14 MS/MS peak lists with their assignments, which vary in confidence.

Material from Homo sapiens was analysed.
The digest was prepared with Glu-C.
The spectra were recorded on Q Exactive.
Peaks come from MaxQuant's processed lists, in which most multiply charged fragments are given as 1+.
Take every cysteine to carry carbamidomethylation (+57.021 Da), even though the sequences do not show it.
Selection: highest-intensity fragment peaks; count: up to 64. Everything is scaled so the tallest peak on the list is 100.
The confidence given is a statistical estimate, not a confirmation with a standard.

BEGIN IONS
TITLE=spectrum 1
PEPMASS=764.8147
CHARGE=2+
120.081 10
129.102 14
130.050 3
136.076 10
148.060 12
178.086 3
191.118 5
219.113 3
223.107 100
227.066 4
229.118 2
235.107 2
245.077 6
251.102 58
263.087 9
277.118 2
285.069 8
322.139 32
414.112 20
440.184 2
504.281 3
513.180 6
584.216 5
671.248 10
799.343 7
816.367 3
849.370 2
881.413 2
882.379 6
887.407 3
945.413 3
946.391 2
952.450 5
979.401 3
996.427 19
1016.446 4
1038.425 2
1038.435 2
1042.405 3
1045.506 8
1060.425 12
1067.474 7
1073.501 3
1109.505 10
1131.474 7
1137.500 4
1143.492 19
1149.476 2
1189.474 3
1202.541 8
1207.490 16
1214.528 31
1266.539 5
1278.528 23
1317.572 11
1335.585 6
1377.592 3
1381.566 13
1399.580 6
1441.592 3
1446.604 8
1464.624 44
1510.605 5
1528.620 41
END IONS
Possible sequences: {"SYAFNM[Oxidation]KSAVEDE with a sodium ion in place of a proton (+21.982 Da); the site is not settled": 0.90}
Protein: Heat shock 70 kDa protein 1A (HSPA1A, P0DMV8)
Residues: 544-556
Annotated peaks:
- 120.081: imm. F
- 130.050: y1-18
- 136.076: imm. Y
- 148.060: y1
- 191.118: int(AF-28)
- 219.113: int(AF)
- 223.107: a2
- 235.107: int(YA)
- 245.077: y2-18
- 251.102: b2
- 263.087: y2
- 322.139: b3
- 414.112: y3
- 513.180: y4
- 584.216: y5
- 671.248: y6
- 799.343: y7
- 881.413: b8-64
- 882.379: y8-64
- 945.413: b8
- 952.450: b9-64
- 996.427: y9-64
- 1016.446: b9
- 1042.405: y9-18
- 1060.425: y9
- 1143.492: y10-64
- 1189.474: y10-18
- 1202.541: b11-64
- 1207.490: y10
- 1214.528: y11-64
- 1266.539: b11
- 1278.528: y11
- 1317.572: b12-64
- 1377.592: y12-64
- 1381.566: b12
- 1441.592: y12
- 1528.620: parent

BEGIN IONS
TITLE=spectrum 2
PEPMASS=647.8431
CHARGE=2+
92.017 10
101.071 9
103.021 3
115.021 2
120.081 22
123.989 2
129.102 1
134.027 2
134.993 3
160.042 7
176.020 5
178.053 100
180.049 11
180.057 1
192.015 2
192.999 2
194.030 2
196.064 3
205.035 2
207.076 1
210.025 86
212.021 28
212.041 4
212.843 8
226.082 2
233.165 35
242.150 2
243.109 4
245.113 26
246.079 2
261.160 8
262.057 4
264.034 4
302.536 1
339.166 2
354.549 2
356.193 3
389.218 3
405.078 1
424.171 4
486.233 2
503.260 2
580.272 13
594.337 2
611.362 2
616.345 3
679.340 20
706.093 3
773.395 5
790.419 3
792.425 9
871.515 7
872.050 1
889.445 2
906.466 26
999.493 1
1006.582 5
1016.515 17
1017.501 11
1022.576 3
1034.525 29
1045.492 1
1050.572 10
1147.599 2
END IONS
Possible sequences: no peptide assigned

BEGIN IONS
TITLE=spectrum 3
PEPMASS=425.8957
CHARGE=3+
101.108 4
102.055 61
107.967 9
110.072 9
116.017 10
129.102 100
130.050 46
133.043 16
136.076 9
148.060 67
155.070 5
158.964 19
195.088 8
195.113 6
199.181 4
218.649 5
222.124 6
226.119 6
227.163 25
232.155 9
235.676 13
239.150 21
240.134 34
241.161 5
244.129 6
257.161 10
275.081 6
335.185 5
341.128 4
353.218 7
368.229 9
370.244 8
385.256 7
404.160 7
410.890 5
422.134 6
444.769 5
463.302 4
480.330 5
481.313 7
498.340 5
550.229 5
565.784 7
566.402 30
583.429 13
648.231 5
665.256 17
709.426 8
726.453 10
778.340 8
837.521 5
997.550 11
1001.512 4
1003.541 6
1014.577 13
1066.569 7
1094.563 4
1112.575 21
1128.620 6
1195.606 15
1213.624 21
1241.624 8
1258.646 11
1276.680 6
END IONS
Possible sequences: {"KQKILDKCNE": 0.99}
Mass error: -0.0 ppm
Protein: Heat shock cognate 71 kDa protein (HSPA8, P11142)
Residues: 567-576
Annotated peaks:
- 101.108: a1
- 102.055: imm. E
- 130.050: y1-18
- 133.043: imm. C(cam)
- 148.060: y1
- 239.150: b2-18
- 240.134: b2-17
- 241.161: b4-17^2
- 257.161: b2
- 368.229: b3-17
- 370.244: int(QKI)
- 385.256: b3
- 404.160: int(DKC)
- 422.134: y3
- 480.330: b4-18
- 481.313: b4-17
- 498.340: b4
- 550.229: y4
- 565.784: y9-17^2
- 648.231: y5-17
- 665.256: y5
- 709.426: b6-17
- 726.453: b6
- 778.340: y6
- 837.521: b7-17
- 997.550: b8-17
- 1001.512: y8-18
- 1014.577: b8
- 1128.620: b9

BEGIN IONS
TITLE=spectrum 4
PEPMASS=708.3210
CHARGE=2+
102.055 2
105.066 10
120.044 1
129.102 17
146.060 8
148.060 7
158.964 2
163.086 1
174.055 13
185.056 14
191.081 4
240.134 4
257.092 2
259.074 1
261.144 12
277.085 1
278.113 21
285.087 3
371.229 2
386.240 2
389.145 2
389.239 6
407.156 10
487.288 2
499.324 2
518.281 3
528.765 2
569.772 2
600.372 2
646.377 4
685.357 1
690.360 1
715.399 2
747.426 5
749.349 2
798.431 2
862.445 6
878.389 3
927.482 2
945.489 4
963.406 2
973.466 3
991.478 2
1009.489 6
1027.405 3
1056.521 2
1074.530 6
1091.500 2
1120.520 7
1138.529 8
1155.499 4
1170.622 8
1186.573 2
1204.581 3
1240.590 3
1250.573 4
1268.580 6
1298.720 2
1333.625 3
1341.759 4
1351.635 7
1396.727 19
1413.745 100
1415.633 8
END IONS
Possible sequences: {"SW[Trp->Kynurenin]EM[Oxidation]DTKEKLE": 0.90}
Mass error: -0.8 ppm
Protein: Peptidyl-prolyl cis-trans isomerase FKBP5 (FKBP5, Q13451)
Residues: 256-266
Annotated peaks:
- 102.055: imm. E
- 148.060: y1
- 261.144: y2
- 278.113: b2
- 371.229: y3-18
- 386.240: int(KEK)
- 389.145: b3-18
- 389.239: y3
- 407.156: b3
- 487.288: int(TKEK)
- 499.324: int(KEKL)
- 518.281: y4
- 569.772: y9^2
- 646.377: y5
- 747.426: y6
- 862.445: y7
- 945.489: y8-64
- 963.406: b8-64
- 991.478: y8-18
- 1009.489: y8
- 1027.405: b8
- 1074.530: y9-64
- 1091.500: b9-64
- 1120.520: y9-18
- 1138.529: y9
- 1155.499: b9
- 1204.581: b10-64
- 1240.590: a10
- 1250.573: b10-18
- 1268.580: b10
- 1415.633: parent

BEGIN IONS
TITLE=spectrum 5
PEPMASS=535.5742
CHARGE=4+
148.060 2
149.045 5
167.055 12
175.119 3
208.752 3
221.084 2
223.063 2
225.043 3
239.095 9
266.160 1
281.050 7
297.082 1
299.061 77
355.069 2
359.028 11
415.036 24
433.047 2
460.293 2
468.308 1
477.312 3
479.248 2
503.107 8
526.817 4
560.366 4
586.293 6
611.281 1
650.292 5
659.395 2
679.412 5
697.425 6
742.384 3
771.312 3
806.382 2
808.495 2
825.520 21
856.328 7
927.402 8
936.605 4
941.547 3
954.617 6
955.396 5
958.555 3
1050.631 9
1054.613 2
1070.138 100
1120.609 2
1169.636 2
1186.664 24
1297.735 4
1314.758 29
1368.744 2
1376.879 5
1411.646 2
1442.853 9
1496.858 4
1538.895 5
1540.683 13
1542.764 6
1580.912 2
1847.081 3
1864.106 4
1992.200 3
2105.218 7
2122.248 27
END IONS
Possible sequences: {"FKRKHKKDISQNKRAVR": 0.99}
Mass error: +0.7 ppm
Annotated peaks:
- 175.119: y1
- 468.308: b7-18^2
- 477.312: b7^2
- 560.366: b4
- 679.412: b5-18
- 697.425: b5
- 808.495: b6-17
- 825.520: b6
- 958.555: y8
- 1050.631: b8-18
- 1054.613: y9-17
- 1070.138: parent^2
- 1169.636: y10-17
- 1186.664: y10
- 1297.735: y11-17
- 1314.758: y11
- 1442.853: y12
- 1847.081: y15-17
- 1864.106: y15
- 1992.200: y16

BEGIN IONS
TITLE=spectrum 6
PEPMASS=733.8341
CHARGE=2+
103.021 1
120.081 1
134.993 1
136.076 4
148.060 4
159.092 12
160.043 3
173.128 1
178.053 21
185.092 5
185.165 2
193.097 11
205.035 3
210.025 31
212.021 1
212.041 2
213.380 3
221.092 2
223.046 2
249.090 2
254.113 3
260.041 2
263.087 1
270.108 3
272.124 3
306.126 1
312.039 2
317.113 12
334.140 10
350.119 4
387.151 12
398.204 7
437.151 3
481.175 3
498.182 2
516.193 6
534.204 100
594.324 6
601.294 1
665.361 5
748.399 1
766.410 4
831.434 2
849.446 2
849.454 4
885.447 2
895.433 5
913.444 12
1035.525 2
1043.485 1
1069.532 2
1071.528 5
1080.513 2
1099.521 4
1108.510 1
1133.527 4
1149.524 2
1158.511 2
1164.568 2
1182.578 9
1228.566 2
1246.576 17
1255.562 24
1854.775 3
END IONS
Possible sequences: {"GYPGDKPVATM[Oxidation]WE": 0.95}
Mass error: -0.8 ppm
Protein: Glutamyl endopeptidase (sspA, P0C1U8)
Residues: 201-213
Annotated peaks:
- 136.076: imm. Y
- 148.060: y1
- 159.092: imm. W
- 193.097: a2
- 221.092: b2
- 334.140: y2
- 481.175: y3
- 885.447: b9
- 1069.532: b11-64
- 1133.527: b11
- 1149.524: y10
- 1182.578: y11-64
- 1228.566: y11-18
- 1246.576: y11

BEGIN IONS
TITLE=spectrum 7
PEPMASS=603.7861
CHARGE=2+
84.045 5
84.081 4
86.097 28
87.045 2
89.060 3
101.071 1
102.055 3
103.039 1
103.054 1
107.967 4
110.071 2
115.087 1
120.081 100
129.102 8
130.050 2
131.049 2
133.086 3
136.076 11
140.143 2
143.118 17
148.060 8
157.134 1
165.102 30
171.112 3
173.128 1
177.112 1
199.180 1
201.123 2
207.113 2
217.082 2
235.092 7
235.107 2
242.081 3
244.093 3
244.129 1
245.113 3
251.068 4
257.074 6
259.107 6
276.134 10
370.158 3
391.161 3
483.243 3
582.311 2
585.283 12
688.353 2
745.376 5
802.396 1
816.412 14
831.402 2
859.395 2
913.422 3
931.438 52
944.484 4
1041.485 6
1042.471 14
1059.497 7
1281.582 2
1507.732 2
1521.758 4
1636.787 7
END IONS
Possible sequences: {"FQDAYVLLSE with a sodium ion in place of a proton (+21.982 Da); the site is not settled": 0.90}
Protein: 60 kDa heat shock protein, mitochondrial (HSPD1, P10809)
Residues: 239-248
Annotated peaks:
- 84.045: imm. Q-17
- 86.097: imm. L/I
- 101.071: imm. Q
- 120.081: imm. F
- 136.076: imm. Y
- 173.128: int(LS-28)
- 201.123: int(LS)
- 207.113: int(AY-28)
- 235.107: int(AY)
- 244.093: int(QD)
- 257.074: y2
- 259.107: b2-17
- 276.134: b2
- 370.158: y3
- 391.161: b3
- 483.243: y4
- 582.311: y5
- 745.376: y6
- 816.412: y7
- 913.422: y8-18
- 931.438: y8
- 1041.485: y9-18
- 1042.471: y9-17
- 1059.497: y9

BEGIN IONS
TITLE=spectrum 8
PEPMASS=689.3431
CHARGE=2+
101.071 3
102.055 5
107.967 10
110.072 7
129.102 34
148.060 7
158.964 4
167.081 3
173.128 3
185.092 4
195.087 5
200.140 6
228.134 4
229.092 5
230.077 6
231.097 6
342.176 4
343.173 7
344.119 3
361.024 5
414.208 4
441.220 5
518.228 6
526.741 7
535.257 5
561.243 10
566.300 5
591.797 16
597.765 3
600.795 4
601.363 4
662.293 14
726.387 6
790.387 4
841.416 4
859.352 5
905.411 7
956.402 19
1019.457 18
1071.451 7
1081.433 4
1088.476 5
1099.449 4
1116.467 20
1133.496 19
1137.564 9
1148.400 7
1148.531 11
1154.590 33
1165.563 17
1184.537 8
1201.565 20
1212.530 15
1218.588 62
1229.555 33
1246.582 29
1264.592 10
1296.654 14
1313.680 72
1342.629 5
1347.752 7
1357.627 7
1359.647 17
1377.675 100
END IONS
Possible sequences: {"GERAM[Oxidation]TKDNNLL": 0.99}
Mass error: -0.1 ppm
Annotated peaks:
- 102.055: imm. E
- 342.176: int(NNL)
- 343.173: b3
- 344.119: int(DNN)
- 414.208: b4
- 561.243: b5
- 662.293: b6
- 726.387: b7-64
- 790.387: b7
- 841.416: b8-64
- 905.411: b8
- 1019.457: b9
- 1116.467: b10-17
- 1133.496: b10
- 1218.588: a11
- 1229.555: b11-17
- 1246.582: b11
- 1377.675: parent

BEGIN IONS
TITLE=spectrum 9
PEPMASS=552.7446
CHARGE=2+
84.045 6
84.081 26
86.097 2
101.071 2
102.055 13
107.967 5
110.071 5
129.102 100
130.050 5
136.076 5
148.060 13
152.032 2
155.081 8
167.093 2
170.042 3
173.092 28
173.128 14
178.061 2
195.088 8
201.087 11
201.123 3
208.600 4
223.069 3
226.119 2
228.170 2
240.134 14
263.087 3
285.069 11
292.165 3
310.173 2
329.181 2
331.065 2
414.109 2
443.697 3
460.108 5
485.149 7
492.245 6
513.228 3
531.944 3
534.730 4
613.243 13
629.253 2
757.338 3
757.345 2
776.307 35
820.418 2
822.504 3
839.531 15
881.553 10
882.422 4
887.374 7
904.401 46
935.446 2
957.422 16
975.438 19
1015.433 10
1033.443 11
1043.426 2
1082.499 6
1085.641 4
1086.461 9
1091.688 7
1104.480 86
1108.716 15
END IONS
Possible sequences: {"AEKYKAEDE + a sodium ion in place of a proton (+21.982 Da) (site open)": 0.90}
Annotated peaks:
- 84.045: imm. E-18
- 84.081: imm. K-17
- 102.055: imm. E
- 130.050: y1-18
- 136.076: imm. Y
- 148.060: y1
- 173.092: a2
- 201.087: b2
- 285.069: y2
- 329.181: b3
- 414.109: y3
- 443.697: y7-18^2
- 485.149: y4
- 492.245: b4
- 613.243: y5
- 776.307: y6
- 820.418: b7
- 887.374: y7-17
- 904.401: y7
- 957.422: b8
- 1015.433: y8-18
- 1033.443: y8
- 1104.480: parent

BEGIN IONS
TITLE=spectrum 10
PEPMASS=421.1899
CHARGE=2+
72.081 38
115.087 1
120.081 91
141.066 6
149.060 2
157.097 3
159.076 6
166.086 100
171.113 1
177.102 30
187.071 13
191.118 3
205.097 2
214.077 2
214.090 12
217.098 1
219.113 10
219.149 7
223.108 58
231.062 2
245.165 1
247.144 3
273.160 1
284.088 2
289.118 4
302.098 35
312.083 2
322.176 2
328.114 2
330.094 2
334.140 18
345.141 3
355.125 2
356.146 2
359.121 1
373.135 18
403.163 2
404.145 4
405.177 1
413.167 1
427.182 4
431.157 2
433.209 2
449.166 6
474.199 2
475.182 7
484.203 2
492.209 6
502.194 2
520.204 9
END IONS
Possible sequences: {"ADDAFVGF": 0.99}
Mass error: -0.2 ppm
Protein: Serine/threonine-protein kinase Sgk3 (SGK3, Q96BR1)
Residues: 478-485
Annotated peaks:
- 72.081: imm. V
- 120.081: imm. F
- 157.097: int(VG)
- 159.076: a2
- 166.086: y1
- 187.071: b2
- 191.118: int(AF-28)
- 205.097: y2-18
- 219.113: int(AF)
- 219.149: int(FV-28)
- 223.108: y2
- 231.062: int(DD)
- 247.144: int(FV)
- 284.088: b3-18
- 302.098: b3
- 322.176: y3
- 334.140: int(DAF)
- 345.141: a4
- 355.125: b4-18
- 373.135: b4
- 433.209: int(DAFV)
- 449.166: int(DDAF)
- 492.209: a5
- 502.194: b5-18
- 520.204: b5

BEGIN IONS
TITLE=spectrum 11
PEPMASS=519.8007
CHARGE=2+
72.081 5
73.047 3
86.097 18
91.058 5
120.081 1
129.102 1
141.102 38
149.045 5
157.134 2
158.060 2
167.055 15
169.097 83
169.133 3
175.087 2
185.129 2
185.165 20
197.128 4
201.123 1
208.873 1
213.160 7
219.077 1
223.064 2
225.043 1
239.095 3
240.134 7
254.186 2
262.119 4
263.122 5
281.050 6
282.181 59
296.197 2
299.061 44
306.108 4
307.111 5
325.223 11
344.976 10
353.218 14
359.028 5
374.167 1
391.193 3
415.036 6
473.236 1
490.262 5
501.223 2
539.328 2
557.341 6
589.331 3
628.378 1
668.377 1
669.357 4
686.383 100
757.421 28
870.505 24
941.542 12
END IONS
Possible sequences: {"PALAPVVSRE": 0.99}
Mass error: -0.1 ppm
Protein: AH receptor-interacting protein (AIP, O00170)
Residues: 296-305
Annotated peaks:
- 72.081: imm. V
- 86.097: imm. L/I
- 141.102: a2
- 157.134: int(AL-28)
- 169.097: b2
- 169.133: int(PV-28)
- 185.129: int(AL)
- 197.128: int(PV)
- 254.186: a3
- 282.181: b3
- 296.197: int(PVV)
- 325.223: a4
- 353.218: b4
- 374.167: y3-17
- 391.193: y3
- 473.236: y4-17
- 490.262: y4
- 539.328: int(PVVSR)
- 589.331: y5
- 668.377: y6-18
- 669.357: y6-17
- 686.383: y6
- 757.421: y7
- 870.505: y8
- 941.542: y9

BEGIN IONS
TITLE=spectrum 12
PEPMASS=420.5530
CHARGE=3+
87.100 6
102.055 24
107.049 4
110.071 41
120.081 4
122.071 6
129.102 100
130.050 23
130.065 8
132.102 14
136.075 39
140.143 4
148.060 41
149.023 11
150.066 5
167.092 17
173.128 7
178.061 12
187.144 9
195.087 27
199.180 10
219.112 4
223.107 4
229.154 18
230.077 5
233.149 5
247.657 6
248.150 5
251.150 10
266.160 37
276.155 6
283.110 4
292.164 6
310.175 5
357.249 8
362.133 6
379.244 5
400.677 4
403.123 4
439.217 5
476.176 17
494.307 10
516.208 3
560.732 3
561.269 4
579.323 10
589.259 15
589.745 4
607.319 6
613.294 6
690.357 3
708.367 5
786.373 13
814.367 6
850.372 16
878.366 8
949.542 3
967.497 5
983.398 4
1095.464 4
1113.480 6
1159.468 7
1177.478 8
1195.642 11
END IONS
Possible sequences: {"M[Oxidation]YDNILHKPL": 0.85, "another sequence or form": 0.15}
Mass error: -0.7 ppm
Protein: Serine/threonine-protein kinase Sgk3 (SGK3, Q96BR1)
Residues: 369-378
Annotated peaks:
- 110.071: imm. H
- 132.102: y1
- 136.075: imm. Y
- 229.154: y2
- 247.657: y4^2
- 283.110: a2
- 357.249: y3
- 362.133: b3-64
- 476.176: b4-64
- 494.307: y4
- 589.259: b5-64
- 949.542: y8
- 967.497: b8-64

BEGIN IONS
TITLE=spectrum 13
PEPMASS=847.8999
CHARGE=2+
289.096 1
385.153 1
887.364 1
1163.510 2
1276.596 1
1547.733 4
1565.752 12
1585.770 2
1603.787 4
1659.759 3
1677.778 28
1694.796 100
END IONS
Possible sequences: {"QCILYLGPRYGFGE with a sodium ion in place of a proton (+21.982 Da) (unlocalised)": 0.40, "another sequence or form": 0.60}
Annotated peaks:
- 289.096: b2
- 385.153: b3-17
- 887.364: y8-17
- 1163.510: y10-17
- 1276.596: y11-17
- 1694.796: parent

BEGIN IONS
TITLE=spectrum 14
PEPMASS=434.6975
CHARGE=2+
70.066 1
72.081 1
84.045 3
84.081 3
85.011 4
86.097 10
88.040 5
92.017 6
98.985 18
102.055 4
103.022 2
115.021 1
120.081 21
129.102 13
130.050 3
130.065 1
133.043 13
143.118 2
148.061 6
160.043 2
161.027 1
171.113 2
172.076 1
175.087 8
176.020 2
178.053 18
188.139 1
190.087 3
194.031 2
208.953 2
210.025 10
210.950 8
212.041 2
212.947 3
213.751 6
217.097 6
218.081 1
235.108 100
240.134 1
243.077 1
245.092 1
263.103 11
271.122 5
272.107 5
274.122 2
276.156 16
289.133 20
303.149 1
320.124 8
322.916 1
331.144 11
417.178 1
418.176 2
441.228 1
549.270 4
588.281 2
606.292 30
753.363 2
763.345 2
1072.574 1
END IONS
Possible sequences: {"DFGLCKE": 0.99}
Mass error: +0.9 ppm
Annotated peaks:
- 84.045: imm. E-18
- 84.081: imm. K-17
- 86.097: imm. L/I
- 88.040: a1
- 102.055: imm. E
- 120.081: imm. F
- 130.050: y1-18
- 133.043: imm. C(cam)
- 143.118: int(GL-28)
- 148.061: y1
- 171.113: int(GL)
- 235.108: a2
- 245.092: b2-18
- 263.103: b2
- 274.122: int(LC)
- 276.156: y2
- 289.133: int(CK)
- 320.124: b3
- 331.144: int(GLC)
- 418.176: y3-18
- 549.270: y4
- 588.281: y5-18
- 606.292: y5
- 753.363: y6